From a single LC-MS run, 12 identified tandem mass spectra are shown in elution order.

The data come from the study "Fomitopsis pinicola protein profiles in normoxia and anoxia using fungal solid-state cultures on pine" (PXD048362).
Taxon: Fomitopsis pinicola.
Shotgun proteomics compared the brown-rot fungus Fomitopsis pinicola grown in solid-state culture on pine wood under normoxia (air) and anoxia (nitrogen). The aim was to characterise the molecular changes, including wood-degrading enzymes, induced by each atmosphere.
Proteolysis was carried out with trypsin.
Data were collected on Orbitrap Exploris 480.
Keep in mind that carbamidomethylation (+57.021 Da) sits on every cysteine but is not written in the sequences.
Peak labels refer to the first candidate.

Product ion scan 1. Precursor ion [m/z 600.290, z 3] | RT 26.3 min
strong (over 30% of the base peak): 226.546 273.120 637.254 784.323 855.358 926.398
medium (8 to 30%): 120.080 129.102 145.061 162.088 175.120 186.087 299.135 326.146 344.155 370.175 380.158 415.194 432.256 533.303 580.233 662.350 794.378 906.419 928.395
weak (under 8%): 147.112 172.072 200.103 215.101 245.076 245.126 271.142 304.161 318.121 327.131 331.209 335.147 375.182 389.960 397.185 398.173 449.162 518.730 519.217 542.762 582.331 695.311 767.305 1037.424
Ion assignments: y1 +R 175.120, y3 +GV 331.209, y4 +T 432.256, y5 +T 533.303, y6 +E 662.350, y8 +DE 906.419, b2 +GN 172.072, b7 695.311, b8 +V 794.378
Top candidate: GNLEHSGVVDEETTGVR, 0.90
Probably mixed in: SGQAAFGNMCR/2 at m/z 599.76, with b2 145.061, b3 273.120, b4 344.155, b5 415.194, y4 580.233, y5 637.254, y6 784.323, y7 855.358, y8 926.398

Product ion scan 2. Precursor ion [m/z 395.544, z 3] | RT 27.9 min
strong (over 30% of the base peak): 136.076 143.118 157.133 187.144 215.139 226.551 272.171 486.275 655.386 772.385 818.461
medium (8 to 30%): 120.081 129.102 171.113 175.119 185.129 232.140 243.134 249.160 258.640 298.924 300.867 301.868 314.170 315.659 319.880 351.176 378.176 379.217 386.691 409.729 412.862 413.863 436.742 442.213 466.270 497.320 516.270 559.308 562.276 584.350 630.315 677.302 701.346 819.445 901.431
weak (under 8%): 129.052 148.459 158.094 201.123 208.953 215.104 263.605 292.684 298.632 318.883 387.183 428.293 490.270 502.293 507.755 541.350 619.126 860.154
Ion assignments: y1 +R 175.119, y2 +G 232.140, y4 +HF 516.270, y4++ 258.640, y5 +N 630.315, y5++ 315.659, y6 +A 701.346, y6++ 351.176, y7 +A 772.385, y7++ 386.691, y8 +E 901.431, y9++ +L 507.755, b2 +AV 171.113, y1-NH3 158.094, y7-NH3++ 378.176, y8-H2O++ 442.213, b5-H2O 466.270, a2 143.118, LEA internal 314.170, immonium F 120.081
Top candidate: AVLEAANHFGR, 0.99

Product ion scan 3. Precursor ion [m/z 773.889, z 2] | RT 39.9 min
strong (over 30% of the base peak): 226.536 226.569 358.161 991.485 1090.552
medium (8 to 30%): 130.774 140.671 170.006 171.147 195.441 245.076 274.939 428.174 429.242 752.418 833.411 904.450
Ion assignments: y7 833.411, y8 +A 904.450, y9 +S 991.485, y10 +V 1090.552, b2 +ED 245.076, b3 +L 358.161
Top candidate: EDLVVSASQDQTVR, 0.90

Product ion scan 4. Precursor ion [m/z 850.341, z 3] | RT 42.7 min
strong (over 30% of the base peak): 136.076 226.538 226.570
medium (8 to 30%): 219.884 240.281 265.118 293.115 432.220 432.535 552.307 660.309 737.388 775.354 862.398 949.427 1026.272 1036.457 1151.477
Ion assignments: y4 432.220, y7 +DID 775.354, y8 +S 862.398, y9 +S 949.427, y10 +S 1036.457, y11 +D 1151.477, b2 +YE 293.115, a2 265.118, immonium Y 136.076
Top candidate: YEWDKEEDDTSDSSSDIDEGAR, 0.90

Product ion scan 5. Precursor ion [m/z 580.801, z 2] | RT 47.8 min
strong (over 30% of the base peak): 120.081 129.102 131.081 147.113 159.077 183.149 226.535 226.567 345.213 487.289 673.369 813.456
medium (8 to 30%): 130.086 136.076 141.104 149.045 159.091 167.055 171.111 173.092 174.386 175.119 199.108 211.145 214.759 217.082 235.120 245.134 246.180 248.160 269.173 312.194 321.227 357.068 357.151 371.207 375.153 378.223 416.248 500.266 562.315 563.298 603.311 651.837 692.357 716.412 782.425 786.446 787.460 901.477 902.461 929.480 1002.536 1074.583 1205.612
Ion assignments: y1 +K 147.113, y2 +T 248.160, y3 +P 345.213, y4 +A 416.248, y5 +A 487.289, y6 +W 673.369, y7 +L 786.446, y8 +D 901.477, y9 +T 1002.536, b2 +SA 159.077, b4 +TD 375.153, y1-H2O 129.102, y1-NH3 130.086, a2 131.081, LWA internal 371.207, immonium W 159.091
Top candidate: SATDLWAAPTK, 0.99

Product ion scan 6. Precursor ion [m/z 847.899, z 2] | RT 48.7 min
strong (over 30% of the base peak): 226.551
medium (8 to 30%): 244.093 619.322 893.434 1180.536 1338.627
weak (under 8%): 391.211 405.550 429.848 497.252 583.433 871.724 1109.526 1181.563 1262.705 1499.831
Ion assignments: y8 893.434, y10 +DT 1109.526, y11 +A 1180.536, y13 +SA 1338.627, b3 +GDA 244.093
Top candidate: GDAISAADTTNMDTIAK, 0.90

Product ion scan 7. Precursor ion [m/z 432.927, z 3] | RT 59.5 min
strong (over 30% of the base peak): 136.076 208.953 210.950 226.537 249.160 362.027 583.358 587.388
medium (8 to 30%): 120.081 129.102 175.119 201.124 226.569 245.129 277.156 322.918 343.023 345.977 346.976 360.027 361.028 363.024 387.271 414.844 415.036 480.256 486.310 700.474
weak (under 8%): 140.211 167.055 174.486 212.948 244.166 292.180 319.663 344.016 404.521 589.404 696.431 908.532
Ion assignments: y1 +R 175.119, y4 +PLT 486.310, y5 +P 583.358, y5++ 292.180, y6 +L 696.431, b8 908.532, a2 201.124, immonium F 120.081
Top candidate: VEPFKLPPLTR, 0.90

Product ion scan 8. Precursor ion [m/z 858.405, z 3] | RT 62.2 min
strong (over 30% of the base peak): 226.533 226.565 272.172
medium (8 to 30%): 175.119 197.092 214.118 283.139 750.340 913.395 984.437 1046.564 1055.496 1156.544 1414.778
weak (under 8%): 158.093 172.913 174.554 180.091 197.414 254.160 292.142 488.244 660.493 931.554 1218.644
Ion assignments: y1 +R 175.119, y2 +P 272.172, y4 +TD 488.244, y6 +FD 750.340, y7 +Y 913.395, y8 +A 984.437, y9 +A 1055.496, y10 +T 1156.544, b2 +VN 214.118, y1-NH3 158.093, y2-H2O 254.160, b2-NH3 197.092, b3-H2O 283.139, PGH internal 292.142
Top candidate: VNSLSPGHIYTTM[Oxidation]TAAYFDTDPR, 0.90

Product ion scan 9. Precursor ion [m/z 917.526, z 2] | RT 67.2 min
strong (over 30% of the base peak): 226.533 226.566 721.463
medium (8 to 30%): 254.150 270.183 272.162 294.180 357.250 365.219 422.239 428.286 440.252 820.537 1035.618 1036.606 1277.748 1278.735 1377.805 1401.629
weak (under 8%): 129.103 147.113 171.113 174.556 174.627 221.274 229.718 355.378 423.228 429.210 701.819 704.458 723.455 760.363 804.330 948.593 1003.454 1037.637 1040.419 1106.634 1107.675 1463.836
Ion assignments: y1 +K 147.113, y3 +PL 357.250, y4 +A 428.286, y7 +PPV 721.463, y8 +V 820.537, y10 +GA 948.593, y11 +S 1035.618, y16 1463.836, b3 +GTL 272.162, y1-H2O 129.103, b3-H2O 254.150, b5-H2O 440.252, VPP internal 294.180, AVPP internal 365.219
Top candidate: GTLVSVGNASGAVPPVAPLK, 0.90

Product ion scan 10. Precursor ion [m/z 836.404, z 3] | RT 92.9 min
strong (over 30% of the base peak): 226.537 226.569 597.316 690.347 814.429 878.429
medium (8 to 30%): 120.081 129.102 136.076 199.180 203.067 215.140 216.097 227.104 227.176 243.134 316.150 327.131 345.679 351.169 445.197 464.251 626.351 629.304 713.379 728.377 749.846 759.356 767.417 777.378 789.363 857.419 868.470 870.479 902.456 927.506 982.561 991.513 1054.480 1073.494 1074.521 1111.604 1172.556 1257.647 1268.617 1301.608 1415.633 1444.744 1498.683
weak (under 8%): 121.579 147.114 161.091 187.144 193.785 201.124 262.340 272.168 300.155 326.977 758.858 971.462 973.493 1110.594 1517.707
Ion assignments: y1 +K 147.114, y3 +GM[Oxidation] 351.169, y4 +I 464.251, y6 +PE 690.347, y6++ 345.679, y7 +S 777.378, y8 +T 878.429, y9 +I 991.513, b2 +SD 203.067, b3 +L 316.150, b4 +E 445.197, b9 1073.494, b10 +V 1172.556, b11 +E 1301.608, b12 +N 1415.633, b13++ +T 758.858, y1-H2O 129.102, y6-CH4SO 626.351, y7-CH4SO 713.379, y7-H2O 759.356, y8-CH4SO 814.429, y9-H2O 973.493, b13-H2O 1498.683, b13-H2O++ 749.846, EIG internal 300.155, immonium Y 136.076
Top candidate: SDLESYIHQVENTITSPEIGM[Oxidation]K, 0.99

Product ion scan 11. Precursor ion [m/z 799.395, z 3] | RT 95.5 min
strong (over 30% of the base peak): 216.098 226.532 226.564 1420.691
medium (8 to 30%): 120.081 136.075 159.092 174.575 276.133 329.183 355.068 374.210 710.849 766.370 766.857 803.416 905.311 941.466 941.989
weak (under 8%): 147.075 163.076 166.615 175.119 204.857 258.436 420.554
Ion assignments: y1 +R 175.119, y6 803.416, y11 1420.691, y11++ 710.849, y15++ 941.466, b2 +TN 216.098, b3 +I 329.183, y12-NH3++ 766.370, FQ internal 276.133, PLY internal 374.210, immonium F 120.081, immonium Y 136.075, immonium W 159.092
Top candidate: TNIWSVFQPLYEDKWDQAR, 0.90

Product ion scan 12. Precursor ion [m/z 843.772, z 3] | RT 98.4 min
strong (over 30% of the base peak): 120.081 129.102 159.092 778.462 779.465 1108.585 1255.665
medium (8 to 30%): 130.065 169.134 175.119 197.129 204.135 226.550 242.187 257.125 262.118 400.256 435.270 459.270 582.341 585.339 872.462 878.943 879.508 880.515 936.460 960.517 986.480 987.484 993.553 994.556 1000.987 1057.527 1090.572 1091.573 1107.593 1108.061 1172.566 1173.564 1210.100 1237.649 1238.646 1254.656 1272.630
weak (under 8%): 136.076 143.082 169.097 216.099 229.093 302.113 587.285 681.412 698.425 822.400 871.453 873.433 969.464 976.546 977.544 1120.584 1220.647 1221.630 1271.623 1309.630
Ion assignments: y2 +GK 204.135, y4 +PV 400.256, y6 +NA 585.339, y7 +I 698.425, y9 +DF 960.517, y10 +F 1107.593, y11 +L 1220.647, b2 +AA 143.082, b3 +N 257.125, b12 1309.630, y1-H2O 129.102, y10-NH3 1090.572, immonium F 120.081, immonium Y 136.076, y10-NH3 isotope 1091.573
Top candidate: AANLFTVYKDADLFDFINAPVGK, 0.90
Probably mixed in: IKTDEGNLDWVFNNTPVFFIR/3 at m/z 842.43, with y1 175.119, b2 242.187, y3 435.270, y4 582.341, y5 681.412, y6 778.462, b8 871.453, y7 879.508, b9 986.480, y8 993.553, b10 1172.566, b11 1271.623